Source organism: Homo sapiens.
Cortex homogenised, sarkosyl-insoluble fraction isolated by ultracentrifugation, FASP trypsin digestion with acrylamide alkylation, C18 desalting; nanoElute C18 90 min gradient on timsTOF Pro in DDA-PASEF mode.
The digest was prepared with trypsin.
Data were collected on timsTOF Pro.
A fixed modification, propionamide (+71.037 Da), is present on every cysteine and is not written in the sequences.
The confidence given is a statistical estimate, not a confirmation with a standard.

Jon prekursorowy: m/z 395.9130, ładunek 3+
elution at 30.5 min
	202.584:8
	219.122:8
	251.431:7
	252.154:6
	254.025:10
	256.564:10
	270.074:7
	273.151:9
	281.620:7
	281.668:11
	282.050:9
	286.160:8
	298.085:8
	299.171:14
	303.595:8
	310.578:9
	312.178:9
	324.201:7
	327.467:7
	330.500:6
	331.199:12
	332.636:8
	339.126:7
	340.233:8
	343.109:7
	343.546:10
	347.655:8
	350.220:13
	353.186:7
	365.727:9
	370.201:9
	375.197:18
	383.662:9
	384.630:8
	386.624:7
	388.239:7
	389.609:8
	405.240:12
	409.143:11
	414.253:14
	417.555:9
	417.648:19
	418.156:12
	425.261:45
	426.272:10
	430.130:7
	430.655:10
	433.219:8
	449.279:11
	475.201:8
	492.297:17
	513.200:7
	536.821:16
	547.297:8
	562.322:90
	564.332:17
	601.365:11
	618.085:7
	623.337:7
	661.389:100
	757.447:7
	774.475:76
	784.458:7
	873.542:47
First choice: IAQVLVHLHR
Assignment confidence: very high, 99%
PTMs: none
Formula: C54H92N18O12
Theoretical neutral mass: 1184.7142 Da
Matched intensity: 49%
Cleavages seen: 7 of 9
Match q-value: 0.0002
Neutral mass: 1184.717 Da
Termini: one end was not made by the enzyme
Residues the ladder does not order: A2-Q3, H9-R10
Peaks accounted for: 312.178 y2; 425.261 y3; 562.322 y4; 281.668 y4^2+; 661.389 y5; 331.199 y5^2+; 774.475 y6; 873.542 y7; 536.821 y9^2+; 273.151 y4-NH3^2+; 757.447 y6-NH3; 299.171 int AQV; 350.220 int LVH